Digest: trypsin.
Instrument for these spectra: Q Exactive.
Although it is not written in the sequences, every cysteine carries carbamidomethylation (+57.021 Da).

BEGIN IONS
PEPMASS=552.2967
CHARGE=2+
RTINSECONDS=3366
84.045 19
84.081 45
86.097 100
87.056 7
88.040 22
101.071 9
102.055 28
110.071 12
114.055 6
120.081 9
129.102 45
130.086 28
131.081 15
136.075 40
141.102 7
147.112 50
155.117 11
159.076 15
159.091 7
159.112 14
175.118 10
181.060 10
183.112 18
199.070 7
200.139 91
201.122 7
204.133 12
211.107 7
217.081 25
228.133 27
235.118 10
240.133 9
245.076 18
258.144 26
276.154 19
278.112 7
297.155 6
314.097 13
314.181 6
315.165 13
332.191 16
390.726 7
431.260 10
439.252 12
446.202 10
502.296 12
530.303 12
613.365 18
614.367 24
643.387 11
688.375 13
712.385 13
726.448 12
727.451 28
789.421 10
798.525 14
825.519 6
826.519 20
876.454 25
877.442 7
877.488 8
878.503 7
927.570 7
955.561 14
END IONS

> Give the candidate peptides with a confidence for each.
NLSTWAVQGK (confidence 99%)

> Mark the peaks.
84.045 Q-NH3 immonium
84.081 K-NH3 immonium
86.097 L/I immonium
87.056 a1
101.071 Q immonium
129.102 y1-H2O
130.086 y1-NH3
147.112 y1
159.091 W immonium
200.139 a2
204.133 y2
211.107 b2-NH3
228.133 b2
297.155 b3-H2O
314.181 y3-H2O
315.165 b3
332.191 y3
431.260 y4
446.202 int(STWA)
502.296 y5
688.375 y6
789.421 y7
876.454 y8

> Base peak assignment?
The identity of the m/z 86.097 peak is L/I immonium: the immonium ion of leucine or isoleucine.

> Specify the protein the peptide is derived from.
Zgc:162944 (zgc:162944, A0A671UWL9), residues 131 to 140.

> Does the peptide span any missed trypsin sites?
No site was missed.

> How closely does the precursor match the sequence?
The m/z calculates to 552.2958, so the error is +1.6 ppm.